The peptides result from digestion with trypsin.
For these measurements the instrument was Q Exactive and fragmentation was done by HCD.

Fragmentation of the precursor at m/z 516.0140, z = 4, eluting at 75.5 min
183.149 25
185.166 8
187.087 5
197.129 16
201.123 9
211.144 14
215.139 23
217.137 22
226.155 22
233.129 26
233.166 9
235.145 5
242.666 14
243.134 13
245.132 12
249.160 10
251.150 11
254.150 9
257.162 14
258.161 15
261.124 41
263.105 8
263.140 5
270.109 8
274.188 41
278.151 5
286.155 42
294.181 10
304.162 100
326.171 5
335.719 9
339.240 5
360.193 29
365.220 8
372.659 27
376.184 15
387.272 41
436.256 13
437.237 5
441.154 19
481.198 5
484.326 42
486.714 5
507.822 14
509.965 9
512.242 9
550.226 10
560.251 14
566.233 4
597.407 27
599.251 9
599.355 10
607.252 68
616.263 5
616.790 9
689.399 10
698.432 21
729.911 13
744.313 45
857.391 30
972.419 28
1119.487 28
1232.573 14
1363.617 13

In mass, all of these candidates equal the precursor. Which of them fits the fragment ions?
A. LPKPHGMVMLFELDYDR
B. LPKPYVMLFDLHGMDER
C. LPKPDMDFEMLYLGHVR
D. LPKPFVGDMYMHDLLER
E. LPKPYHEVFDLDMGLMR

Chosen: B (LPKPYVMLFDLHGMDER). Matched b and y ions: 2 for A, 17 for B, 3 for C, 3 for D and 4 for E.

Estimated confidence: 99%
Labelled peaks: y2 304.16; y5 607.25; y6 744.31; y2-H2O 286.16; int(PY) 261.12; y7 857.39; int(PYV) 360.19; y9 1119.49; y8 972.42; y6++ 372.66; int(PY-CO) 233.13; a2 183.15; int(PK) 226.16; int(ML-CO) 217.14; b6 698.43; int(HGMD) 441.15; int(LFD) 376.18; y9++ 560.25; b2 211.14; y10 1232.57; y11 1363.62; int(ML) 245.13; int(LH) 251.15; y4 550.23; b5 599.36; y10++ 616.79; int(FD) 263.11; int(YV-CO) 235.15; y8++ 486.71; b3 339.24; int(YV) 263.14